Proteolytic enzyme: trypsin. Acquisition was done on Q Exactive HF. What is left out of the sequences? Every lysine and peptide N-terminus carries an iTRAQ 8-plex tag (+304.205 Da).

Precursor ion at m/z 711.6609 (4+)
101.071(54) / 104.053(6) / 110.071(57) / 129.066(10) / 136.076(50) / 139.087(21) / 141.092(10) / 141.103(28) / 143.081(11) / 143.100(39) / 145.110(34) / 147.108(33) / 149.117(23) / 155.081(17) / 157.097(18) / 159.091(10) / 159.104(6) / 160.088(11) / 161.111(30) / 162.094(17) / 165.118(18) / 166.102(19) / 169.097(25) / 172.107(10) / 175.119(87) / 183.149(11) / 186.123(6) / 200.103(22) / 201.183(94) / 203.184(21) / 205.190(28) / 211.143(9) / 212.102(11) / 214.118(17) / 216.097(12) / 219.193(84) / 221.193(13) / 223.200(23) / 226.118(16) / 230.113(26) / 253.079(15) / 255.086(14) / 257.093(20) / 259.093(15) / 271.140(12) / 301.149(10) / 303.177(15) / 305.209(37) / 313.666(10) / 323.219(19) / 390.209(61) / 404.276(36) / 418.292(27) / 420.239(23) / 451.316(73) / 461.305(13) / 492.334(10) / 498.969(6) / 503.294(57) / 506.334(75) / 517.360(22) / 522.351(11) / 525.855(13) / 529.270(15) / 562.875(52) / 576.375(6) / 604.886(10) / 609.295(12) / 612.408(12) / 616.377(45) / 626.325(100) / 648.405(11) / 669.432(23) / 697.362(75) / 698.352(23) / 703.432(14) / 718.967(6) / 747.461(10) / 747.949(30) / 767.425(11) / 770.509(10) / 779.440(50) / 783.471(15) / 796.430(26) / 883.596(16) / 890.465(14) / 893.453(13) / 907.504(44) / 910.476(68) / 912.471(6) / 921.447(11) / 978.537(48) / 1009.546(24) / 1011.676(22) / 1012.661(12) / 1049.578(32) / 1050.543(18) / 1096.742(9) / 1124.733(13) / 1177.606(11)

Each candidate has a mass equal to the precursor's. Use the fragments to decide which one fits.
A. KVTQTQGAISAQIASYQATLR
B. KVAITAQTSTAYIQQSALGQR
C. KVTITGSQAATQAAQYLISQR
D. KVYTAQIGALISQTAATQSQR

Answer: C
b and y ions that find a matching peak: 1 for A, 3 for B, 15 for C and 3 for D.

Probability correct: 99%
Interpreted peaks: 175.119 (y1); 390.209 (y3); 503.294 (y4); 101.071 (imm(Q)); 136.076 (imm(Y)); 779.440 (y6); 978.537 (y8); 616.377 (y5); 907.504 (y7); 1049.578 (y9); 747.949 (b9²⁺); 303.177 (y2); 783.471 (b10²⁺); 703.432 (b8-H2O²⁺); 890.465 (y7-NH3); 525.855 (b4²⁺); 271.140 (int. QAA); 648.405 (b7²⁺); 301.149 (int. ATQ); 604.886 (b6²⁺); 576.375 (b5²⁺)
Probably co-isolated: RPLVLQLVNVAPPQER, 3+, precursor 711.76. Ions: 529.270 (y4); 626.325 (y5); 697.362 (y6); 796.430 (y7); 883.596 (b5); 910.476 (y8); 1009.546 (y9)